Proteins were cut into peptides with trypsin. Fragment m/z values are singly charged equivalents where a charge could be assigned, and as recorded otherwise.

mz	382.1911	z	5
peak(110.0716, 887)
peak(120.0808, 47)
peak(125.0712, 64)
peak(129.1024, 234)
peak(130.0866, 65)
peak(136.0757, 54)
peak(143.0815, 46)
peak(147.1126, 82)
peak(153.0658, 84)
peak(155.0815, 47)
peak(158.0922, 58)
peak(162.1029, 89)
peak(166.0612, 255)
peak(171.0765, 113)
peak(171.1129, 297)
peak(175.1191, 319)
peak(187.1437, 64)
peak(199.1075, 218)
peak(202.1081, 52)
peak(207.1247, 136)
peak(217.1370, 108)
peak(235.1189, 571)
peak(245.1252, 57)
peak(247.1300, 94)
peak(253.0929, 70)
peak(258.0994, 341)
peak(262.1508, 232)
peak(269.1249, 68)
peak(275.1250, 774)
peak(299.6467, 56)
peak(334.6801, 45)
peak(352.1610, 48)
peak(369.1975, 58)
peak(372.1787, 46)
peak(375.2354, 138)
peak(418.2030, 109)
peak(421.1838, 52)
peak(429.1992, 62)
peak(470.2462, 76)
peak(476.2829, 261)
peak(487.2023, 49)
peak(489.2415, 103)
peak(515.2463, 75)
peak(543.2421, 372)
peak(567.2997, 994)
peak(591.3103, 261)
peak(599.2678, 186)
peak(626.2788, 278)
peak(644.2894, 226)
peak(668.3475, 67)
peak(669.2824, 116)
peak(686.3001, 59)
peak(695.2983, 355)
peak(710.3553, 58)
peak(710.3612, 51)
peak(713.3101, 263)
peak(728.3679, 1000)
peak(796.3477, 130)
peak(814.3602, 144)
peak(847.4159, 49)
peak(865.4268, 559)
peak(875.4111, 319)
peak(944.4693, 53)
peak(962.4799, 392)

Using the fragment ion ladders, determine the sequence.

Precursor record: m/z 382.1911 | charge 5+ | neutral mass 1905.919 Da.

y series read C-terminus first; origin at water plus a proton (19.018):
y1 175.1191: +156.1013 = R
y2 262.1508: +87.0317 = S
y3 375.2354: +113.0846 = L/I
y4 476.2829: +101.0475 = T
y5 591.3103: +115.0274 = D
y6 728.3679: +137.0576 = H
y7 865.4268: +137.0589 = H
y8 962.4799: +97.0531 = P
Final y -> MH+: 944.45 = a gap (residues unknown)

Reading the b ions from the N-terminus, with a proton (1.007) as the start:
b2 275.1250: +274.1177 = a gap consistent with H + H
b3 372.1787: +97.0537 = P
b4 429.1992: +57.0205 = G
b5 543.2421: +114.0429 = N
b6 644.2894: +101.0473 = T

From b 644.2894, y 962.4799 and the neutral mass: 301.16 = a gap (residues unknown)

Reading, N- to C-terminus: [274.1177 Da]PGNT[301.16 Da]PHHDTLSR (unresolved stretches are given as masses). L = Leu or Ile.

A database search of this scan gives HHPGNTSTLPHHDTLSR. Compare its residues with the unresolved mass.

274.1177 = HH (calculated 274.118)
301.16 = STL (calculated 301.164)
Calculated mass 1905.919 Da; observed 1905.919 Da.

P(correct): 0.99
Explained peaks: 175.1191 (y1+), 262.1508 (y2+), 375.2354 (y3+), 476.2829 (y4+), 591.3103 (y5+), 728.3679 (y6+), 865.4268 (y7+), 962.4799 (y8+), 275.1250 (b2+), 372.1787 (b3+), 429.1992 (b4+), 543.2421 (b5+), 644.2894 (b6+), 158.0922 (y1-NH3+), 245.1252 (y2-NH3+), 710.3553 (y6-H2O+), 847.4159 (y7-H2O+), 944.4693 (y8-H2O+), 626.2788 (b6-H2O+), 713.3101 (b7-H2O+), 814.3602 (b8-H2O+), 247.1300 (a2+), 515.2463 (a5+), 155.0815 (internal PG), 207.1247 (internal HP-CO), 235.1189 (internal HP), 253.0929 (internal HD), 269.1249 (internal PGN), 487.2023 (internal PHHD), 110.0716 (H immonium)